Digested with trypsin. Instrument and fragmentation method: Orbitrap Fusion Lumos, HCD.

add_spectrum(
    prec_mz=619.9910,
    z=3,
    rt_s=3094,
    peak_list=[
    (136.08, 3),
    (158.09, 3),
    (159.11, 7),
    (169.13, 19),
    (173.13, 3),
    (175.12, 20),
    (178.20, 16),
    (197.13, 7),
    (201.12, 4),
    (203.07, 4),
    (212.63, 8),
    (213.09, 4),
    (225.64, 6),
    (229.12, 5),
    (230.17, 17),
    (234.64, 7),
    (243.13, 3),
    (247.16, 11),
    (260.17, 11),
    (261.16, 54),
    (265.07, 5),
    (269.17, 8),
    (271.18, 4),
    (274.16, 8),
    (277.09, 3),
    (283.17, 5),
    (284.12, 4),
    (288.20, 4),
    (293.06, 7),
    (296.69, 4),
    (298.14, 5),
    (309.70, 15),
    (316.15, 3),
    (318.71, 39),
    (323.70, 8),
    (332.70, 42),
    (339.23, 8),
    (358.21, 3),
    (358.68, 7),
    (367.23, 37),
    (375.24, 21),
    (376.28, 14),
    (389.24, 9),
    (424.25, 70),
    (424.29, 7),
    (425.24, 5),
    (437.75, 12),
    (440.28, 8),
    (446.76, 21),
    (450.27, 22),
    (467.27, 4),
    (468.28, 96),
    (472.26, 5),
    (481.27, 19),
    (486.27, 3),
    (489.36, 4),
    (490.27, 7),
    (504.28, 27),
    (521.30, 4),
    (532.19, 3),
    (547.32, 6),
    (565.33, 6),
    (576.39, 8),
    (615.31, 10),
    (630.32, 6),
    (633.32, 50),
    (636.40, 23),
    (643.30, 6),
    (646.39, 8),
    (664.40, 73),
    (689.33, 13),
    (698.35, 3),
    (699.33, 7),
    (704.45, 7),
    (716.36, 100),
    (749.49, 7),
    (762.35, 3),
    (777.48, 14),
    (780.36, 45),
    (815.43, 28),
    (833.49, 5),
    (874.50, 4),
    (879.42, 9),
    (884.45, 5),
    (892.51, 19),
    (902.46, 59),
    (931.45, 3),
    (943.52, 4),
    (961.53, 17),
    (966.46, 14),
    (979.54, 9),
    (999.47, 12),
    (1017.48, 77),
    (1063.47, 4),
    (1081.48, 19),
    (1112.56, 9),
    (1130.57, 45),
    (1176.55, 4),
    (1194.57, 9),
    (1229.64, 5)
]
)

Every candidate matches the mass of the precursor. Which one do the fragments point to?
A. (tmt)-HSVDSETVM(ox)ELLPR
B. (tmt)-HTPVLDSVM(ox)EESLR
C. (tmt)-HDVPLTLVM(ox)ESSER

Option B, (tmt)-HTPVLDSVM(ox)EESLR.

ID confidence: high, 99%
Assigned peaks: 158.09 y(1)-17, 169.13 int PV-28, 173.13 int SL-28, 175.12 y(1), 197.13 int PV, 201.12 int SL, 203.07 int DS, 225.64 b(2)-18^2, 229.12 int LD, 230.17 intact tag, 234.64 b(2)^2, 271.18 y(2)-17, 274.16 b(3)-18^2, 277.09 int M(ox)E, 283.17 b(3)^2, 288.20 y(2), 298.14 int LDS-18, 316.15 int LDS, 323.70 b(4)-18^2, 332.70 b(4)^2, 339.23 a(1), 358.21 y(3)-17, 367.23 b(1), 375.24 y(3), 389.24 b(5)^2, 425.24 int PVLD, 437.75 b(6)-18^2, 440.28 a(2), 446.76 b(6)^2, 450.27 b(2)-18, 468.28 b(2), 481.27 b(7)-18^2, 486.27 y(4)-18, 490.27 b(7)^2, 504.28 y(4), 547.32 b(3)-18, 565.33 b(3), 615.31 y(5)-18, 633.32 y(5), 636.40 a(4), 646.39 b(4)-18, 664.40 b(4), 716.36 y(6)-64, 749.49 a(5), 762.35 y(6)-18, 777.48 b(5), 780.36 y(6), 815.43 y(7)-64, 874.50 b(6)-18, 879.42 y(7), 892.51 b(6), 902.46 y(8)-64, 961.53 b(7)-18, 966.46 y(8), 979.54 b(7), 1017.48 y(9)-64, 1063.47 y(9)-18, 1081.48 y(9), 1130.57 y(10)-64, 1176.55 y(10)-18, 1194.57 y(10), 1229.64 y(11)-64